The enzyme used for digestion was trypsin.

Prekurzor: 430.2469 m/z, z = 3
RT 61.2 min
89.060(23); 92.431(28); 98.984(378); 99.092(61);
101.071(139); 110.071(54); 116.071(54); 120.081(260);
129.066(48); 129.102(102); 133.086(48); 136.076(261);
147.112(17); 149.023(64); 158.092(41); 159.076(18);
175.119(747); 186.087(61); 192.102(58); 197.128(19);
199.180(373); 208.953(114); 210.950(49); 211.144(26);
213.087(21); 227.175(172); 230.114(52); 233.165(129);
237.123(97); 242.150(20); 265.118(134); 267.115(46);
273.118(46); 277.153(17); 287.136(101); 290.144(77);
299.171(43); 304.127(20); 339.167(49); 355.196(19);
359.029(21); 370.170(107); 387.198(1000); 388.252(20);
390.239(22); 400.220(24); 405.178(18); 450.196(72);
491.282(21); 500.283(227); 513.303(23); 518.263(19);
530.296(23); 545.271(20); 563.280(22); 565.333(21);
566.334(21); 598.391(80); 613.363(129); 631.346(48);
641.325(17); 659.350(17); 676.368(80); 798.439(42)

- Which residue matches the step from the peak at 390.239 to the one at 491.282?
  The gap comes to 101.043. The residue that fits is threonine (T), residue mass 101.048.

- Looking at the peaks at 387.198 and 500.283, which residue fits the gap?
  Subtraction gives 113.085, which matches the residue mass of leucine or isoleucine (L/I) (113.084).

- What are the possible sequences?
  LIYTGQIIPDR 99%

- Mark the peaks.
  [(175.12, "y1"), (290.14, "y2"), (387.20, "y3"), (500.28, "y4"), (613.36, "y5"), (798.44, "y7"), (227.18, "b2"), (390.24, "b3"), (491.28, "b4"), (676.37, "b6"), (158.09, "y1-17"), (273.12, "y2-17"), (370.17, "y3-17"), (530.30, "b5-18"), (659.35, "b6-17"), (199.18, "a2"), (159.08, "internal-TG"), (186.09, "internal-GQ"), (211.14, "internal-IP"), (213.09, "internal-PD"), (237.12, "internal-YT-28"), (242.15, "internal-QI"), (265.12, "internal-YT"), (277.15, "internal-IY"), (287.14, "internal-TGQ"), (299.17, "internal-GQI"), (400.22, "internal-TGQI"), (450.20, "internal-YTGQ"), (101.07, "imm(Q)"), (136.08, "imm(Y)")]

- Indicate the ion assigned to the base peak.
  The peak at m/z 387.198 is y3: the last 3 residues (PDR), charge 1+.